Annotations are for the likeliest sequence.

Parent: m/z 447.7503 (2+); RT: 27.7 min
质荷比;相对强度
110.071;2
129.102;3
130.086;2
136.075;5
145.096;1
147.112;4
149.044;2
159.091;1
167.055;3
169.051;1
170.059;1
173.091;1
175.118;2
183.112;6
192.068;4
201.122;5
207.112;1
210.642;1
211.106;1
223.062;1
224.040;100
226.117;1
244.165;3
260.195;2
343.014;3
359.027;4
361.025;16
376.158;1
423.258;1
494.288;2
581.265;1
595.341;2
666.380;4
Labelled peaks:
m/z 129.10: y1-H2O
m/z 130.09: y1-NH3
m/z 136.08: imm Y
m/z 147.11: y1
m/z 201.12: a2
m/z 211.11: b2-H2O
m/z 260.20: y2
m/z 423.26: y3
m/z 595.34: y5
m/z 666.38: y6
Matches:
1) EVATAYLK: fairly high
Modified residues: none | Calculated mass: 893.4858 Da | Precursor mass error: +0.2 ppm | Intensity explained: 15% | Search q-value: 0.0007

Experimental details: Cleavage enzyme: trypsin. Note that the instrument was Q Exactive HF.